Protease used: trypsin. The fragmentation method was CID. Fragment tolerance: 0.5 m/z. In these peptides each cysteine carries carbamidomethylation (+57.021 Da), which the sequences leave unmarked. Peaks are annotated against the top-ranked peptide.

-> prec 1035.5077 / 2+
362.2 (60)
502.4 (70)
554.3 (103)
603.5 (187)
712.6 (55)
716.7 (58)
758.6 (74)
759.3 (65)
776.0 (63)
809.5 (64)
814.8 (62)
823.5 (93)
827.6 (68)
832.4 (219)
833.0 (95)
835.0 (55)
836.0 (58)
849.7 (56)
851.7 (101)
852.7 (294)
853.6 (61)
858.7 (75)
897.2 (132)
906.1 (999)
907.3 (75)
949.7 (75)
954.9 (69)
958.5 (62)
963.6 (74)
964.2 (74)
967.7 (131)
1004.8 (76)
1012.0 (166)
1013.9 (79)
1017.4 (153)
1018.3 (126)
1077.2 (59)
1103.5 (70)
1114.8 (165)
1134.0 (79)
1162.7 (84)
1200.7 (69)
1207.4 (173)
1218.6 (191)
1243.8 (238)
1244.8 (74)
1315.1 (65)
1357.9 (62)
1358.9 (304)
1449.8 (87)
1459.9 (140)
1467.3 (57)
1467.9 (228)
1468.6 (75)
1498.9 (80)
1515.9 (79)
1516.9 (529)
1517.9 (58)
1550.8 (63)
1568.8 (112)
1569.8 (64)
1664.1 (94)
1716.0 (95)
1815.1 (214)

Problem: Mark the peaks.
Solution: 906.1 [y15++], 1516.9 [y13+], 1358.9 [y11+], 852.7 [y7+], 1243.8 [y10+], 1467.9 [b13+], 1815.1 [b16+], 1218.6 [b11+], 603.5 [y5+], 1114.8 [y9+], 1459.9 [y12+], 897.2 [y15-H2O++], 967.7 [y8+], 1568.8 [b14+], 554.3 [b5+], 1716.0 [b15+], 1664.1 [y14+], 823.5 [y14-H2O++], 1449.8 [b13-H2O+], 1498.9 [y13-H2O+], 949.7 [y8-H2O+], 1244.8 [y10+ isotope], 963.6 [y16++], 1103.5 [b10+], 502.4 [y4+], 1200.7 [b11-H2O+], 827.6 [b8+], 759.3 [y13++], 809.5 [b8-H2O+], 1569.8 [b14+ isotope], 1550.8 [b14-H2O+], 853.6 [y7+ isotope], 716.7 [y6+], 1517.9 [y13+ isotope], 712.6 [b7+]

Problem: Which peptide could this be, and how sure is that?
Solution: SGDFFGTDEFDK[+8.0142]ITFVTK[+8.0142]
Probability correct: 0.99

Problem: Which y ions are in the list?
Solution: y4, y5, y6, y7, y8, y9, y10, y11, y12, y13, y14, y15 and y16.

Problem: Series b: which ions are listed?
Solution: b5, b7, b8, b10, b11, b13, b14, b15 and b16.